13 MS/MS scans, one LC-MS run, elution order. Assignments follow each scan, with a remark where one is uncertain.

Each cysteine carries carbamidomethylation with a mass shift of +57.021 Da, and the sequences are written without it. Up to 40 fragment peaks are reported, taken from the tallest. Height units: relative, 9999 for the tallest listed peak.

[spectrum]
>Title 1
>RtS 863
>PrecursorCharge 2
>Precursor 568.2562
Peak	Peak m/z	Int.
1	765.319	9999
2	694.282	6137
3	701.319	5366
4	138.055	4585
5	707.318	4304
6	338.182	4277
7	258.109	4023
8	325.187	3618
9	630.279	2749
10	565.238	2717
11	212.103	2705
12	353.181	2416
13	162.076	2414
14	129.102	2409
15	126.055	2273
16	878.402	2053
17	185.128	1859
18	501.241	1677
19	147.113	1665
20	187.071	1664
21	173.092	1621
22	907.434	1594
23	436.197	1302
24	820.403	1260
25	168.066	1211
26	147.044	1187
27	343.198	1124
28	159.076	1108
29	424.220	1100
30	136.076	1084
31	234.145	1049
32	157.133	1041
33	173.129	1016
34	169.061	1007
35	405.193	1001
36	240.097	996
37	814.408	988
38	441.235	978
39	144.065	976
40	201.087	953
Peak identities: 159.076 a2, 169.061 b2-H2O, 187.071 b2, 240.097 b3-H2O, 258.109 b3, 353.181 b4-H2O, 424.220 b5-H2O, 436.197 y3, 501.241 y4-CH4SO, 565.238 y4, 630.279 y5-CH4SO, 694.282 y5, 701.319 y6-CH4SO, 765.319 y6, 814.408 y7-CH4SO, 878.402 y7
Likeliest peptide: EGALAEENM(+15.99)R, probability 0.98
Share of listed intensity explained: 50% | Residues whose order the peaks leave open: E1-G2, N8-R10

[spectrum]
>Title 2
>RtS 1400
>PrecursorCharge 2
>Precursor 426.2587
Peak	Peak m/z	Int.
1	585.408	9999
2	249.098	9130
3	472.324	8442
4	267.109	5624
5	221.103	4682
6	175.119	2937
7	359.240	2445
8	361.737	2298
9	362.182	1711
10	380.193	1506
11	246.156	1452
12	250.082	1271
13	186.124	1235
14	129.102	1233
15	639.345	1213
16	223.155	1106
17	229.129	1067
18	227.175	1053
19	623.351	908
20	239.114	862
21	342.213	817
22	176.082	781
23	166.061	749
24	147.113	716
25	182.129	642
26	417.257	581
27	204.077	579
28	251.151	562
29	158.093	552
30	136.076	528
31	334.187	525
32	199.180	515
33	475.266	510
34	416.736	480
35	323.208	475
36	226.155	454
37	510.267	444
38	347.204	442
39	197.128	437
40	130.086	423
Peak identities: 158.093 y1-NH3, 175.119 y1, 199.180 internal-IL-CO, 223.155 internal-HI-CO, 227.175 internal-IL, 229.129 y2-NH3, 239.114 a2, 246.156 y2, 249.098 b2-H2O, 251.151 internal-HI, 267.109 b2, 342.213 y3-NH3, 359.240 y3, 361.737 y6²⁺, 362.182 b3-H2O, 380.193 b3, 417.257 p-H2O²⁺, 472.324 y4, 475.266 b4-H2O, 585.408 y5
Likeliest peptide: EHILLAR, probability 0.95
Share of listed intensity explained: 74% | Residues whose order the peaks leave open: none

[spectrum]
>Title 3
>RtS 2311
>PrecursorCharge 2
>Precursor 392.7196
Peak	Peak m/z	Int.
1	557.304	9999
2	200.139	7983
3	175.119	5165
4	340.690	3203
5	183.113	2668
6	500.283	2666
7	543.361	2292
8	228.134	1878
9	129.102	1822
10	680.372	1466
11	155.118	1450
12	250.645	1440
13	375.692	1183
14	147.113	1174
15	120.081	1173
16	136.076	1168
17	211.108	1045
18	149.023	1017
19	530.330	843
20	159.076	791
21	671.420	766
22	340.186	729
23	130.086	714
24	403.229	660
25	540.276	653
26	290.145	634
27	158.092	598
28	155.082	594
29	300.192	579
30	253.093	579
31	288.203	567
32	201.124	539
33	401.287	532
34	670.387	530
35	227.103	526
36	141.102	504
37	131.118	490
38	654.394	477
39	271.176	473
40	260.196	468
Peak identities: 155.082 internal-GP, 158.092 y1-NH3, 175.119 y1, 200.139 a2, 211.108 b2-NH3, 228.134 b2, 250.645 y4²⁺, 290.145 y2, 403.229 y3, 500.283 y4, 540.276 y5-NH3, 557.304 y5, 670.387 y6
Likeliest peptide: NLGPLDR, probability 0.95
Share of listed intensity explained: 55% | Residues whose order the peaks leave open: none

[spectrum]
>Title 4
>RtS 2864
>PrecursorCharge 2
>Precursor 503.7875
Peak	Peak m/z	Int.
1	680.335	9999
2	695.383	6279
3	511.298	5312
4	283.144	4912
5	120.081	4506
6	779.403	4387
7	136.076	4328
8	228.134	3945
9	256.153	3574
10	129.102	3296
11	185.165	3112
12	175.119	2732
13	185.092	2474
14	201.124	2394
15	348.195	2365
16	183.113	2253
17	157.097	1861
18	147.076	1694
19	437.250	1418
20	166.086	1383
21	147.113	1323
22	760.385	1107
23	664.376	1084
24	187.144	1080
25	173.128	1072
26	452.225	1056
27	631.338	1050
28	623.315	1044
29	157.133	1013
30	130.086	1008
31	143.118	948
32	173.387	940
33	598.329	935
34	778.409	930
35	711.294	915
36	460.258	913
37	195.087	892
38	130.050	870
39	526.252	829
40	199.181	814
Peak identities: 136.076 imm Y, 175.119 y1, 452.225 y3, 680.335 y5, 779.403 y6
Likeliest peptide: KVVLDNYR, probability 0.70

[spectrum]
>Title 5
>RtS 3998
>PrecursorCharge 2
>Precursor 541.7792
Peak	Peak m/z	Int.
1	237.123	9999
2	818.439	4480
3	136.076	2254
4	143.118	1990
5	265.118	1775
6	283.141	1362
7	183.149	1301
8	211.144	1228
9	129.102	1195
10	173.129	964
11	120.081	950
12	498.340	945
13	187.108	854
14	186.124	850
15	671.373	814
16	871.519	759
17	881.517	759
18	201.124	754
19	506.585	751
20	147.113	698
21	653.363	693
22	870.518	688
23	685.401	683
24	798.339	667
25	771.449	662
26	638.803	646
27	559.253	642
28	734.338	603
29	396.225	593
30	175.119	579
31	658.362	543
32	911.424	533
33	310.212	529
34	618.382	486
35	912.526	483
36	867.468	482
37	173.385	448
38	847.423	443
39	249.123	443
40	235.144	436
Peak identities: 120.081 imm F, 129.102 y1-H2O, 136.076 imm Y, 147.113 y1, 237.123 a2, 265.118 b2, 283.141 internal-PNA, 396.225 internal-PNAI, 653.363 y6-H2O, 671.373 y6, 818.439 y7
Likeliest peptide: TYFEPNAIK, probability 0.50

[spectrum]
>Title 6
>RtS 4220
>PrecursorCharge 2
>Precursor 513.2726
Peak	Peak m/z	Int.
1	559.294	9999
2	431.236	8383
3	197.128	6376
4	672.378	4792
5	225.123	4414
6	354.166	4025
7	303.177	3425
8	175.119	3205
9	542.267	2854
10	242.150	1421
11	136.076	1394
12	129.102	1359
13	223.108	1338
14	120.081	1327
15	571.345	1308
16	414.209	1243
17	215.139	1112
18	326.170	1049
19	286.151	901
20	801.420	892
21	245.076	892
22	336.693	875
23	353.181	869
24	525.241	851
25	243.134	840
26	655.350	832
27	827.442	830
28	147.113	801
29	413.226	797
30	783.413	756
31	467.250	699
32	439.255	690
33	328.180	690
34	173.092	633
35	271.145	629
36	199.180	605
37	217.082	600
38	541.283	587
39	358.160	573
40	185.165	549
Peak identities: 175.119 y1, 197.128 a2, 215.139 internal-LE-CO, 225.123 b2, 243.134 internal-LE, 286.151 y2-NH3, 303.177 y2, 326.170 a3, 328.180 y6-NH3²⁺, 336.693 y6²⁺, 354.166 b3, 439.255 a4, 467.250 b4, 542.267 y5-NH3, 559.294 y5, 655.350 y6-NH3, 672.378 y6, 783.413 y7-H2O, 801.420 y7
Likeliest peptide: (-17.03)-QLELAANQR, probability 0.80

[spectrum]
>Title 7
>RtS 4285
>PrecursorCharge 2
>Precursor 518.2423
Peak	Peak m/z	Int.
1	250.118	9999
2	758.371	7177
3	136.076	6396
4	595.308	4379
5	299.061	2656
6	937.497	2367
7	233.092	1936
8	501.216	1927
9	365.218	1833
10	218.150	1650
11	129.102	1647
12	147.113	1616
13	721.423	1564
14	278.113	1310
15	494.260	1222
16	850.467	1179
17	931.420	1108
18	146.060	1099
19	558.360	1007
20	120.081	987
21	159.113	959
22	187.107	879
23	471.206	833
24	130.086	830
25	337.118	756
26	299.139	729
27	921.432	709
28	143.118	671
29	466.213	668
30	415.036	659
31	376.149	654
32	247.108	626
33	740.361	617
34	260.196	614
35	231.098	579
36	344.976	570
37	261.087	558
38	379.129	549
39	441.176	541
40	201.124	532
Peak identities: 120.081 imm F, 129.102 y1-H2O, 130.086 y1-NH3, 136.076 imm Y, 147.113 y1, 201.124 y2-NH3, 218.150 y2, 231.098 internal-TE, 250.118 a2, 261.087 b2-NH3, 278.113 b2, 365.218 y3, 441.176 b3, 494.260 y4, 595.308 y5, 740.361 y6-H2O, 758.371 y6, 921.432 y7
Likeliest peptide: NYYTEFAK, probability 0.99
Share of listed intensity explained: 64% | Residues whose order the peaks leave open: none

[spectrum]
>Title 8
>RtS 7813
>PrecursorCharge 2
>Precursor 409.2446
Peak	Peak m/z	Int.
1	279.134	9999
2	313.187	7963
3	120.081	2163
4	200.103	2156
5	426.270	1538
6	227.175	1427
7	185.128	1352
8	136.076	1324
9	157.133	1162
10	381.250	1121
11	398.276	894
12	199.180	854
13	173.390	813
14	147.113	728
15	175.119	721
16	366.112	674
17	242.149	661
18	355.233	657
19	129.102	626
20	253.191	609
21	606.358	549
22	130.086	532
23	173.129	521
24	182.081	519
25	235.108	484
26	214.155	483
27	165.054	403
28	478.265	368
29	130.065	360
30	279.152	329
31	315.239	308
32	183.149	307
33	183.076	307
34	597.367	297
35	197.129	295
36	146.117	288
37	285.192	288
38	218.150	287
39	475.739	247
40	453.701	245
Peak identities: 136.076 imm Y, 157.133 a2, 182.081 y1, 185.128 b2, 199.180 internal-LL-CO, 200.103 internal-AQ, 214.155 internal-QL-CO, 227.175 internal-LL, 242.149 internal-QL, 279.134 y2, 285.192 a3, 313.187 b3, 355.233 internal-QLL, 398.276 a4, 426.270 b4
Likeliest peptide: IAQLLPY, probability 0.60

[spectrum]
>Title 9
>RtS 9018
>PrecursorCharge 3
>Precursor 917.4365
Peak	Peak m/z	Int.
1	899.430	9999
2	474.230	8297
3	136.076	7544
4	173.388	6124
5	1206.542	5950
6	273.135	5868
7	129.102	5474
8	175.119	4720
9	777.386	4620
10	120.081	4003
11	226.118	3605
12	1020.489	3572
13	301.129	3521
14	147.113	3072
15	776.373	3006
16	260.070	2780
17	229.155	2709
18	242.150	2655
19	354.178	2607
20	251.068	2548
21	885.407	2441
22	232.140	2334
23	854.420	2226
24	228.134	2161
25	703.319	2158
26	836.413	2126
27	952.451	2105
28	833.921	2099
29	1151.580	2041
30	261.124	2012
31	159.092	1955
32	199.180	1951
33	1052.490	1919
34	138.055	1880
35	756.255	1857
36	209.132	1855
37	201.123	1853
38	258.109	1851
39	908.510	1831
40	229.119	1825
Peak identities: nothing assigned
Likeliest peptide: none found

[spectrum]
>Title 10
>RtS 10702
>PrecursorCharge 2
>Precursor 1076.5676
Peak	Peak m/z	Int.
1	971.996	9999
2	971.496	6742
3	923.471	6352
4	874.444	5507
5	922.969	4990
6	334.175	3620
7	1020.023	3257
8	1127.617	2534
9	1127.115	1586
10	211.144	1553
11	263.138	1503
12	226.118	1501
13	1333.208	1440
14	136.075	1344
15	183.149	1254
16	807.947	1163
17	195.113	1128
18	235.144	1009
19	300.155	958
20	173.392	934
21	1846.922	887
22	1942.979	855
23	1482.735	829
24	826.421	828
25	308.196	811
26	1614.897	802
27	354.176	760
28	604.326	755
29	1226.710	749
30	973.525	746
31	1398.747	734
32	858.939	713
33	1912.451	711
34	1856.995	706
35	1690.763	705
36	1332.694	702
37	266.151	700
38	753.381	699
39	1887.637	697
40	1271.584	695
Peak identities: nothing assigned
Likeliest peptide: unidentified

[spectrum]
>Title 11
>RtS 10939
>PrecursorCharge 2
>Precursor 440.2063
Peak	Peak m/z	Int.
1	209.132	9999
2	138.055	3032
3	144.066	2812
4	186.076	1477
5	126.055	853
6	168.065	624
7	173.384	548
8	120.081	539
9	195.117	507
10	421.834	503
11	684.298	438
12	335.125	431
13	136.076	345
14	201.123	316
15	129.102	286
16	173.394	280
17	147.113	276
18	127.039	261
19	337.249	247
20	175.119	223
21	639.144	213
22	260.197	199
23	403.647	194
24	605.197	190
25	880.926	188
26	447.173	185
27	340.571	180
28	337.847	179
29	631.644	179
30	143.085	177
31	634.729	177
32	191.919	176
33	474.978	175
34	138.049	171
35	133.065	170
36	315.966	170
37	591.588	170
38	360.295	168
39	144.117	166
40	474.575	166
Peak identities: nothing assigned
Likeliest peptide: unassigned

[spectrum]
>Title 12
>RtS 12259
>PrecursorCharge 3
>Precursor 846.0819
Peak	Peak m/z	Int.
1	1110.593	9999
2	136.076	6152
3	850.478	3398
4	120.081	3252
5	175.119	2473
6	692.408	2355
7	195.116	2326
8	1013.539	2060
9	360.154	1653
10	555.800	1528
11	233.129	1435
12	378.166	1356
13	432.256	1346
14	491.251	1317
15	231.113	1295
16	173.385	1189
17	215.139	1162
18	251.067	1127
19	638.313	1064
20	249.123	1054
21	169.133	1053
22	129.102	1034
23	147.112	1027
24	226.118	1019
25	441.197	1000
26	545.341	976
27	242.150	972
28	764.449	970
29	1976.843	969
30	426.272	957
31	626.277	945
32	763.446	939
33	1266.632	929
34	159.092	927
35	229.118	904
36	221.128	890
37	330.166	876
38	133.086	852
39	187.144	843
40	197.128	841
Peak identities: 120.081 imm F, 136.076 imm Y, 169.133 internal-PV-CO, 175.119 y1, 197.128 internal-PV, 221.128 a2, 229.118 internal-VE, 231.113 b2-H2O, 249.123 b2, 360.154 b3-H2O, 378.166 b3, 432.256 y4, 441.197 internal-PVED, 491.251 b4, 545.341 y5, 555.800 y10²⁺, 626.277 internal-PVEDAN, 638.313 b5, 692.408 y6, 763.446 y7, 850.478 y8, 1013.539 y9, 1110.593 y10
Likeliest peptide: FTEIFPVEDANYPYSAFIASVR, probability 0.99
Share of listed intensity explained: 72% | Residues whose order the peaks leave open: F1-T2, P6-Y12, A19-V21

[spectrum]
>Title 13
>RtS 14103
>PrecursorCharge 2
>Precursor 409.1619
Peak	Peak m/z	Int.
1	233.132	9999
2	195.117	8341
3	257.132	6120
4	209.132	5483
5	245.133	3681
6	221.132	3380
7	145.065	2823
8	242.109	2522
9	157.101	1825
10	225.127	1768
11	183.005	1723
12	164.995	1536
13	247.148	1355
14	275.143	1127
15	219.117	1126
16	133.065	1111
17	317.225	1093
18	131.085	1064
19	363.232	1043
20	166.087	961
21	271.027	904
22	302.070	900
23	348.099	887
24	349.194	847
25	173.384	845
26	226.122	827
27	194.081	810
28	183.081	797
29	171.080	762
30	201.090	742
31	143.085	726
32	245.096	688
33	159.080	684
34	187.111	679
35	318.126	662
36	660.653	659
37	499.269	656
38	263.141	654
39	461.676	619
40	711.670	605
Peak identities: nothing assigned
Likeliest peptide: no peptide assigned

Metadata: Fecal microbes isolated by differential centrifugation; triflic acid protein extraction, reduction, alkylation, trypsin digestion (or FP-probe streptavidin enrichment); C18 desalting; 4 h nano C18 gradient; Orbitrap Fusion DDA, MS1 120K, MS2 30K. Sample details: organism: human gut microbiota; material: fecal microbes (stool). Proteins were digested with trypsin. MS2 spectra: HCD, acquired on Orbitrap Fusion.